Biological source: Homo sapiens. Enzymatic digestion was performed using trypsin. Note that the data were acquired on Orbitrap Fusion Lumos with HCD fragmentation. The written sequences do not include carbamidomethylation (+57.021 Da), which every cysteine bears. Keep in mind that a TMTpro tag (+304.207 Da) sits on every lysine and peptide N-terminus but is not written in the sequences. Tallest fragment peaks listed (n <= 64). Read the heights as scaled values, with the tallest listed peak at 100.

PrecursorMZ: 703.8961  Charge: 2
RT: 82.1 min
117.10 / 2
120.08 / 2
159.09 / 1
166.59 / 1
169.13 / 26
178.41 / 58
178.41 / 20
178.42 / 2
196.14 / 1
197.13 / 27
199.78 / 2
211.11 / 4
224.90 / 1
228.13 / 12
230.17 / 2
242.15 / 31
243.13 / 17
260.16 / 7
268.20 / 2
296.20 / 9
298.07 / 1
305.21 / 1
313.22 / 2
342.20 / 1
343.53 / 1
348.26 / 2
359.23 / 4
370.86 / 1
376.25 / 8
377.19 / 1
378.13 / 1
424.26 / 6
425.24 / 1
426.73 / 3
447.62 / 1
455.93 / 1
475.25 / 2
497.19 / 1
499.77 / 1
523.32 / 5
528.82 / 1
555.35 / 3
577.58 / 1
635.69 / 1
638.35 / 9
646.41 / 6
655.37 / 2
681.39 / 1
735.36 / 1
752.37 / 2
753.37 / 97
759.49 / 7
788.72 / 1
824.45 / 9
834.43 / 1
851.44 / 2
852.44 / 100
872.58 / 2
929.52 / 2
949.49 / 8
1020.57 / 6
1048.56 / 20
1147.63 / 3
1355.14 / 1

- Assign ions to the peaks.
  120.08 [imm F], 169.13 [internal VP-CO], 197.13 [internal VP], 228.13 [internal VQ], 242.15 [y2-H2O+], 243.13 [y2-NH3+], 260.16 [y2+], 296.20 [internal VPV], 305.21 [tag ion], 342.20 [y3-NH3+], 348.26 [a1+], 359.23 [y3+], 376.25 [b1+], 378.13 [internal FDD], 424.26 [internal PVVQ], 523.32 [b2+], 555.35 [y5+], 638.35 [b3+], 735.36 [b4-H2O+], 753.37 [b4+], 824.45 [a5+], 834.43 [b5-H2O+], 852.44 [b5+], 949.49 [b6+], 1020.57 [a7+], 1048.56 [b7+], 1147.63 [b8+]

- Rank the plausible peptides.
  AFDDVPVVQI
Probability: 99%

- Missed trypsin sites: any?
  None were missed.